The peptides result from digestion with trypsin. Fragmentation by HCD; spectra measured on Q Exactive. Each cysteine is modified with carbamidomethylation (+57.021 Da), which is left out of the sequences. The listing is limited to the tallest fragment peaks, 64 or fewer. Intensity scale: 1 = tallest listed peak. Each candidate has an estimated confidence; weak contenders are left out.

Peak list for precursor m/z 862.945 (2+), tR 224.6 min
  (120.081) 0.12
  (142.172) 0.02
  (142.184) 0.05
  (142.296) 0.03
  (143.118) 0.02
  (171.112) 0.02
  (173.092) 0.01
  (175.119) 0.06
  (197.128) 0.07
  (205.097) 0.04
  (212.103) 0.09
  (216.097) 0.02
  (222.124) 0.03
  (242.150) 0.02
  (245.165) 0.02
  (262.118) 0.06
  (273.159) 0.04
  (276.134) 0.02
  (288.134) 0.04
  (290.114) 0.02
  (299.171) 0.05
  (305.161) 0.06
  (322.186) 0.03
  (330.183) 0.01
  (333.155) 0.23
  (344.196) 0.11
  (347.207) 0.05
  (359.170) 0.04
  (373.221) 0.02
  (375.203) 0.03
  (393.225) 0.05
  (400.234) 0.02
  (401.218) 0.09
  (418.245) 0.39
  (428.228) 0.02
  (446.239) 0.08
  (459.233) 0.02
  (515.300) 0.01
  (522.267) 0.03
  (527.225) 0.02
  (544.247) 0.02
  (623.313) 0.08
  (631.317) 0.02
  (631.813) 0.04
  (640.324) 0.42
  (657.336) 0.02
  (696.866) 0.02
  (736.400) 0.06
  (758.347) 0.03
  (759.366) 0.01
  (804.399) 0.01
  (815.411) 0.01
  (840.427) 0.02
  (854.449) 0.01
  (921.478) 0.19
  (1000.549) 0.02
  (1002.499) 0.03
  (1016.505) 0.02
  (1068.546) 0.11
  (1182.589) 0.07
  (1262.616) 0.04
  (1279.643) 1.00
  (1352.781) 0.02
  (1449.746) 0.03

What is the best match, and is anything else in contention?
- AGFGLPNFGQLTEAFR: 0.99

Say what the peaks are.
ion	m/z
y11	1279.643
y11^2	640.324
a5	418.245
b4	333.155
y8	921.478
Imm-F	120.081
y9	1068.546
internal-PN	212.103
y5	623.313
b5	446.239
y10	1182.589
y2-NH3	305.161
y6	736.400
internal-NF	262.118
y1	175.119
internal-GQL	299.171
y3	393.225
y11-NH3	1262.616
internal-PNF	359.170
internal-GF	205.097
y11-NH3^2	631.813
internal-GFGL	375.203
y4	522.267
y2	322.186
y13	1449.746
y12^2	696.866
internal-QL	242.150
b7	657.336
b3	276.134
internal-PNFGQ	544.247
b5-H2O	428.228
y11-H2O^2	631.317
internal-GL	171.112
internal-GL-CO	143.118
b8	804.399

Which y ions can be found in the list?
y1, y2, y3, y4, y5, y6, y8, y9, y10, y11, y12 and y13.

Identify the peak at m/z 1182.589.
The peak at m/z 1182.589 belongs to y10, i.e. the last 10 residues (NFGQLTEAFR), charge 1+.

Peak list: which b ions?
b3, b4, b5, b7 and b8.

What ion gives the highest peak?
m/z 1279.643 = y11; the last 11 residues (PNFGQLTEAFR), charge 1+.